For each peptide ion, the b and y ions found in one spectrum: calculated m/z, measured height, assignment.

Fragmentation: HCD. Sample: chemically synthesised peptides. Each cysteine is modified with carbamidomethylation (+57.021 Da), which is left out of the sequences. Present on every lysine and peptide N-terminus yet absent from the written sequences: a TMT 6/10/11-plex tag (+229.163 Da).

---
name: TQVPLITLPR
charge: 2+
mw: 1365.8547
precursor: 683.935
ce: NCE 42
msms:
  175.119: 23  # y1
  272.172: 42  # y2
  331.218: 40  # b1
  385.256: 12  # y3
  459.276: 100  # b2
  486.303: 11  # y4
  558.345: 95  # b3
  599.388: 6  # y5
  655.398: 5  # b4
  712.472: 3  # y6
  768.482: 42  # b5
  809.524: 51  # y7
  881.566: 12  # b6
  908.593: 11  # y8
  982.613: 7  # b7
  1036.651: 11  # y9

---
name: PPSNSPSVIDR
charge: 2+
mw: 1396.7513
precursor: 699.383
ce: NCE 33
msms:
  175.119: 100  # y1
  290.146: 4  # y2
  327.223: 5  # b1
  403.230: 3  # y3
  511.308: 4  # b3
  589.330: 3  # y5
  625.351: 12  # b4
  686.383: 9  # y6
  712.383: 20  # b5
  773.415: 6  # y7
  887.458: 3  # y8
  896.468: 8  # b7
  974.490: 5  # y9
  995.536: 19  # b8
  1071.543: 31  # y10
  1108.620: 6  # b9
  1223.647: 34  # b10

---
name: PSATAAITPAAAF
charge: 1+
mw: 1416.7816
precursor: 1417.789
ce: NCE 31
msms:
  414.255: 9  # b2
  476.250: 8  # y5
  485.292: 15  # b3
  577.298: 3  # y6
  586.340: 25  # b4
  657.377: 46  # b5
  728.414: 100  # b6
  841.498: 87  # b7
  942.546: 82  # b8
  1039.599: 1  # b9
  1110.636: 9  # b10
  1181.673: 10  # b11
  1252.710: 7  # b12

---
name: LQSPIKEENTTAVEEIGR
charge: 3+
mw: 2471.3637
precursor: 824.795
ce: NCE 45
msms:
  175.119: 99  # y1
  232.140: 21  # y2
  343.254: 100  # b1
  345.224: 38  # y3
  471.313: 71  # b2
  474.267: 29  # y4
  558.345: 48  # b3
  563.373: 13  # b6++
  603.310: 10  # y5
  627.895: 12  # b7++
  692.416: 11  # b8++
  702.378: 10  # y6
  749.438: 17  # b9++
  768.482: 16  # b5
  773.415: 17  # y7
  799.961: 5  # b10++
  850.485: 7  # b11++
  874.463: 11  # y8
  886.004: 5  # b12++
  975.511: 9  # y9
  1089.553: 8  # y10
  1218.596: 9  # y11
  1347.639: 6  # y12

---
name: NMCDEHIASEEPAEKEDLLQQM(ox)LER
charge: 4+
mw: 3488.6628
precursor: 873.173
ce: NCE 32
msms:
  175.119: 7  # y1
  475.254: 2  # b2
  508.710: 100  # b6++
  565.252: 25  # b7++
  600.771: 21  # b8++
  635.284: 9  # b3
  644.287: 5  # b9++
  708.808: 7  # b10++
  750.311: 28  # b4
  773.329: 14  # b11++
  820.398: 2  # y6
  824.451: 4  # y11++
  871.113: 2  # y20+++
  879.354: 47  # b5
  914.127: 2  # y21+++
  973.017: 23  # y14++
  1016.413: 9  # b6
  1037.538: 7  # y15++
  1046.566: 4  # y8
  1102.059: 5  # y16++
  1145.575: 18  # y17++
  1181.094: 35  # y18++
  1237.636: 11  # y19++

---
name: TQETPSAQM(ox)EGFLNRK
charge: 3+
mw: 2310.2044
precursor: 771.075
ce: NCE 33
msms:
  331.218: 27  # b1
  376.276: 27  # y1
  459.276: 18  # b2
  482.301: 73  # y6++
  546.822: 9  # y7++
  588.319: 36  # b3
  689.367: 100  # b4
  811.930: 18  # y12++
  944.489: 9  # b7

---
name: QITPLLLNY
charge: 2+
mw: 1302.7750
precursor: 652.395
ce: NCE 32
msms:
  182.081: 5  # y1
  296.124: 14  # y2
  358.229: 5  # b1
  409.208: 2  # y3
  471.313: 9  # b2
  572.361: 38  # b3
  782.497: 100  # b5
  895.581: 96  # b6
  1008.665: 23  # b7